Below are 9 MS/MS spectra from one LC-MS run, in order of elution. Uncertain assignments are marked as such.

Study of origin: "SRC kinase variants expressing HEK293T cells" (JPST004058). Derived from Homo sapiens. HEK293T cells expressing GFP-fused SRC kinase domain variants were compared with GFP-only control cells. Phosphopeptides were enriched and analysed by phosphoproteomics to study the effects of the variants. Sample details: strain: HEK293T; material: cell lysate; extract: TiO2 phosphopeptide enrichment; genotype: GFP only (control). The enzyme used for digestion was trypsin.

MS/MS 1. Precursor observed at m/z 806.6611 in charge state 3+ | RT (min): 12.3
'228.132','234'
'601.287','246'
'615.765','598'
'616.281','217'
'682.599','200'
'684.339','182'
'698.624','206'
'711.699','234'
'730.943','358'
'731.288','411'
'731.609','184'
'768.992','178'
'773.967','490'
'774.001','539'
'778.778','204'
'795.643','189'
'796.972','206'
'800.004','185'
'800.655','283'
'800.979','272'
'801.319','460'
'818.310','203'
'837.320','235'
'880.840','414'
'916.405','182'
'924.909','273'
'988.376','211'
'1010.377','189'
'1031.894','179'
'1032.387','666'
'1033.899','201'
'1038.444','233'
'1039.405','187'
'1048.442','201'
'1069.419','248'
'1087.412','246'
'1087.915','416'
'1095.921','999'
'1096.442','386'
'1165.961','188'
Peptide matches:
#1 VQQSSESSTSS(+79.97)PSQHEAT(+79.97)PGAR	0.20
#2 VQQSSES(+79.97)STSSPSQHEAT(+79.97)PGAR	0.10
#3 VQQSSESSTS(+79.97)SPSQHEAT(+79.97)PGAR	0.10
#4 VQQSSESS(+79.97)TSSPSQHEAT(+79.97)PGAR	0.05
#5 other	0.55
Marked peaks for the first candidate: y11^2+ at 615.765 | y18^2+ at 988.376 | y19^2+ at 1031.894 | y20^2+ at 1095.921 | b2 at 228.132 | y20-NH3^2+ at 1087.412 | b9-H2O at 916.405 | precursor-H3PO4^3+ at 774.001 | precursor-H2O^3+ at 800.655 | precursor-NH3^3+ at 800.979 | precursor-NH3^3+ iso1 at 801.319 | y20-NH3^2+ iso1 at 1087.915

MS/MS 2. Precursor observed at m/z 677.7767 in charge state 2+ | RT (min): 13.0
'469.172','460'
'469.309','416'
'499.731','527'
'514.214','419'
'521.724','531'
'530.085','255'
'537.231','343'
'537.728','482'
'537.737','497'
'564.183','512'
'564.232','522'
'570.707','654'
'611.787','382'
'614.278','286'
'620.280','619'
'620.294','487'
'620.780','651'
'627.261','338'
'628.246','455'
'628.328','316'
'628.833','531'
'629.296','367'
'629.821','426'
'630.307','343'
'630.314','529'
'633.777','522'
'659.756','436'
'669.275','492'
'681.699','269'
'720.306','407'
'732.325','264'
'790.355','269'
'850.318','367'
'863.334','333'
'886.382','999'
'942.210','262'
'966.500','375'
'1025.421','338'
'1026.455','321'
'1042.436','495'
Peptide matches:
#1 TISS(+79.97)PTSC(+57.02)EHR	0.85
#2 TIS(+79.97)SPTSC(+57.02)EHR	0.05
Mass error: +0.3 ppm
Bonds covered: 3 of 10
Protein match: Sprouty-related, EVH1 domain-containing protein 2 (SPRED2, Q7Z698)
Taxon: Homo sapiens
Marked peaks for the first candidate: y7 at 886.382 | y9^2+ at 570.707 | y10^2+ at 627.261 | b4 at 469.172 | y9-H3PO4 at 1042.436 | y9-H3PO4^2+ at 521.724 | precursor-NH3^2+ at 669.275

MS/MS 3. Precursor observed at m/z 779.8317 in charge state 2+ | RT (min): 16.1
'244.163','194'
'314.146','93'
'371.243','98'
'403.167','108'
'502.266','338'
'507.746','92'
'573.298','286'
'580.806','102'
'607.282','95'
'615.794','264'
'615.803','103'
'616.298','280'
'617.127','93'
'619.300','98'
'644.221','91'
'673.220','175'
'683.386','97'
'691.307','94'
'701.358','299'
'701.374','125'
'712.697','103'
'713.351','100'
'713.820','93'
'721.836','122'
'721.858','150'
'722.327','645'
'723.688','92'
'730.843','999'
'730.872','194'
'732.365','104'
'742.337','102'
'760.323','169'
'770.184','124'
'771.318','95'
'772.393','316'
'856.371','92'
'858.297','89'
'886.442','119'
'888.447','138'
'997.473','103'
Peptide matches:
#1 TES(+79.97)FQNAQAGSNPK	0.90
#2 T(+79.97)ESFQNAQAGSNPK	0.10
Mass error: +1.8 ppm
Bonds covered: 7 of 13
Protein match: A-kinase anchor protein 1, mitochondrial (AKAP1, Q92667)
Taxon: Homo sapiens
Marked peaks for the first candidate: y2 at 244.163 | y5 at 502.266 | y6 at 573.298 | y7 at 701.358 | y8 at 772.393 | y9 at 886.442 | y10^2+ at 507.746 | b5 at 673.220 | b7 at 858.297 | y10-NH3 at 997.473 | y12-H3PO4^2+ at 615.794 | b7-H3PO4 at 760.323 | precursor-H3PO4^2+ at 730.843 | precursor-NH3^2+ at 771.318 | internal QNA at 314.146 | y12-H3PO4^2+ iso1 at 616.298

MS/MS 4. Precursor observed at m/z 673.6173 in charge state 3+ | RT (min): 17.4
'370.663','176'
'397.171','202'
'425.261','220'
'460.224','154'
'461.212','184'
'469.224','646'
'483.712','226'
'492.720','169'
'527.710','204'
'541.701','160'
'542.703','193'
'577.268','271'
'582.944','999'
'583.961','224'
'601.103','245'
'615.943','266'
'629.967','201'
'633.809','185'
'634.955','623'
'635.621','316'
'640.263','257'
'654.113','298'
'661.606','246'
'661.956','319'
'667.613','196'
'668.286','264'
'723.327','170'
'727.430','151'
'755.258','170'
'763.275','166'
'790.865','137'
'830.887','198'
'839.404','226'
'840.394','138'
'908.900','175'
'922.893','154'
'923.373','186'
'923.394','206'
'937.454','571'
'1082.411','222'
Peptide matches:
#1 SSS(+79.97)PC(+57.02)RTPEPDNDAHLR	0.75
#2 S(+79.97)SSPC(+57.02)RTPEPDNDAHLR	0.05
#3 SS(+79.97)SPC(+57.02)RTPEPDNDAHLR	0.05
Protein match: Ubiquitin carboxyl-terminal hydrolase 20 (USP20, Q9Y2K6)
Taxon: Homo sapiens
Marked peaks for the first candidate: y3 at 425.261 | y7 at 840.394 | y8 at 937.454 | y8^2+ at 469.224 | y13^2+ at 790.865 | y14^2+ at 839.404 | y15^2+ at 922.893 | b6 at 755.258 | b9 at 1082.411 | b9^2+ at 541.701 | y8-H2O^2+ at 460.224 | y14-NH3^2+ at 830.887 | b9-H3PO4^2+ at 492.720 | precursor-H2O^3+ at 667.613 | y15^2+ iso1 at 923.394

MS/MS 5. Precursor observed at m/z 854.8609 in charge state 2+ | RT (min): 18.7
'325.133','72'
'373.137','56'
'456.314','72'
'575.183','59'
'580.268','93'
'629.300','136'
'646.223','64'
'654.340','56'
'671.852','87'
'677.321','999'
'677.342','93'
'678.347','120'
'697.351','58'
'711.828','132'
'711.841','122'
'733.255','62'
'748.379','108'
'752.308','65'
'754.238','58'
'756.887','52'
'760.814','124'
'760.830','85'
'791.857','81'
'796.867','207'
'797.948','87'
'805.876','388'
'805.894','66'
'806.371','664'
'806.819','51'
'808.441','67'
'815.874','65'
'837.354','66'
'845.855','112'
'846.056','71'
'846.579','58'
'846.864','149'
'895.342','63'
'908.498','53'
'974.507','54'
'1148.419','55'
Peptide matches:
#1 TSS(+79.97)PPSS(+79.97)PQHSPALR	0.40
#2 TSS(+79.97)PPSSPQHS(+79.97)PALR	0.35
#3 TSS(+79.97)PPS(+79.97)SPQHSPALR	0.10
#4 other	0.15
Protein match: PR domain zinc finger protein 2 (PRDM2, Q13029)
Taxon: Homo sapiens
Marked peaks for the first candidate: y7 at 808.441 | y10^2+ at 580.268 | y12^2+ at 677.321 | y13^2+ at 760.814 | y9-H3PO4 at 974.507 | y13-H3PO4^2+ at 711.828 | y13-NH3^2+ at 752.308 | b10-NH3^2+ at 575.183 | precursor-H3PO4^2+ at 805.876 | precursor-H2O^2+ at 845.855 | precursor-H3PO4^2+ iso1 at 806.371

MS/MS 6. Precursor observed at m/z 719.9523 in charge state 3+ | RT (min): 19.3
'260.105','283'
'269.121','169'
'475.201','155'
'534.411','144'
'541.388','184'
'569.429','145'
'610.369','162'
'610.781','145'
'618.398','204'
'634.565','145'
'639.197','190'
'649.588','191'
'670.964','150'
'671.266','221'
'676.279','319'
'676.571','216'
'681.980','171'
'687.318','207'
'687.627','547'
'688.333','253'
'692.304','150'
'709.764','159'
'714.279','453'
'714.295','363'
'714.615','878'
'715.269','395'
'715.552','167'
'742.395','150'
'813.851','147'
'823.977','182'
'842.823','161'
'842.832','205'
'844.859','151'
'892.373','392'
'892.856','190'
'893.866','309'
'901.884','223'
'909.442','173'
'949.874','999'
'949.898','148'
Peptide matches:
#1 MQNTDDEERPQLS(+79.97)DDER	0.40
#2 MQNT(+79.97)DDEERPQLSDDER	0.20
#3 other	0.40
Marked peaks for the first candidate: y14^2+ at 892.856 | y15^2+ at 949.874 | b2 at 260.105 | b4 at 475.201 | precursor-NH3^3+ at 714.279 | precursor-NH3^3+ iso1 at 714.615

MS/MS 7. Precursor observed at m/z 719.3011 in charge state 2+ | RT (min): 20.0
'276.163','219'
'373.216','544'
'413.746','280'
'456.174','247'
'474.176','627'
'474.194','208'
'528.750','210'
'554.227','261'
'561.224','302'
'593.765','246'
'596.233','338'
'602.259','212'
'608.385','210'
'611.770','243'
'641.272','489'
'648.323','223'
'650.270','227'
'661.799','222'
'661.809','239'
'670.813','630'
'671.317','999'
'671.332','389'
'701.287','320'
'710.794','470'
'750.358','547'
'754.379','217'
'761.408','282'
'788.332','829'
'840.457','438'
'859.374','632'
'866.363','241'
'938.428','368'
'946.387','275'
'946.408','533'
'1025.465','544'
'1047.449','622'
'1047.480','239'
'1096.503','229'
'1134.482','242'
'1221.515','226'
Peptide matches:
#1 SESSTSAFST(+79.97)PTR	0.85
#2 SESSTSAFS(+79.97)TPTR	0.10
Mass error: +3.9 ppm
Bonds covered: 10 of 12
Protein match: PH-interacting protein (PHIP, Q8WWQ0)
Taxon: Homo sapiens
Marked peaks for the first candidate: y2 at 276.163 | y3 at 373.216 | y4 at 554.227 | y5 at 641.272 | y6 at 788.332 | y7 at 859.374 | y8 at 946.408 | y9 at 1047.449 | y10 at 1134.482 | y11 at 1221.515 | b7 at 650.270 | y7-H3PO4 at 761.408 | y11-H2O^2+ at 602.259 | b5-H2O at 474.176 | b6-H2O at 561.224 | b9-H2O at 866.363 | precursor-NH3^2+ at 710.794

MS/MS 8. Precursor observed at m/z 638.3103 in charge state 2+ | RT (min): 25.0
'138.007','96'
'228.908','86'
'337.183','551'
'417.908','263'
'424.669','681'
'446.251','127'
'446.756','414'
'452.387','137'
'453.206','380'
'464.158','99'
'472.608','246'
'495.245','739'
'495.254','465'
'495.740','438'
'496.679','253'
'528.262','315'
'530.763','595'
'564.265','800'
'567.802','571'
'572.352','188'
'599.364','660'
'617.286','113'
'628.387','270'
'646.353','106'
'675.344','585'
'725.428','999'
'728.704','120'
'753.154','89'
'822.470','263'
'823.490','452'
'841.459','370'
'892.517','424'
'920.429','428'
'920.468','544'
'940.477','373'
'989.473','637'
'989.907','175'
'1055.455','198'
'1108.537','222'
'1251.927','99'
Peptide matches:
#1 NTAPS(+79.97)PGPSVIR	0.90
Mass error: +3.2 ppm
Bonds covered: 4 of 11
Protein match: Pleckstrin homology domain-containing family G member 2 (PLEKHG2, Q9H7P9)
Taxon: Homo sapiens
Marked peaks: y6 at 628.387 | y7 at 725.428 | y9 at 989.473 | y9^2+ at 495.245 | y10^2+ at 530.763 | y9-H3PO4^2+ at 446.251 | b5-H3PO4 at 453.206

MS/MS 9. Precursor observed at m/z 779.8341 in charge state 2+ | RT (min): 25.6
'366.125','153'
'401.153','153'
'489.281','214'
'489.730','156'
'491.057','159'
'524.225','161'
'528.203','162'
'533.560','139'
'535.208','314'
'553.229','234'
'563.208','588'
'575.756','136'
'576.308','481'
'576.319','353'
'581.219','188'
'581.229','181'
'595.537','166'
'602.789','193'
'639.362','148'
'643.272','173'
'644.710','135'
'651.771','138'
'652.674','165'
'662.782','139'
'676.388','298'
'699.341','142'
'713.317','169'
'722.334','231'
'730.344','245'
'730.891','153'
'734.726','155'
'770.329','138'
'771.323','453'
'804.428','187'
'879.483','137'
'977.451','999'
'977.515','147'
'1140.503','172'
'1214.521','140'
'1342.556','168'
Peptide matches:
#1 AWSS(+79.97)QDEVSTNVR	0.60
#2 AWS(+79.97)SQDEVSTNVR	0.25
Protein match: Pleckstrin homology domain-containing family G member 3 (PLEKHG3, A1L390)
Taxon: Homo sapiens
Marked peaks for the first candidate: y4 at 489.281 | y5 at 576.308 | y7 at 804.428 | y10 at 1214.521 | precursor-NH3^2+ at 771.323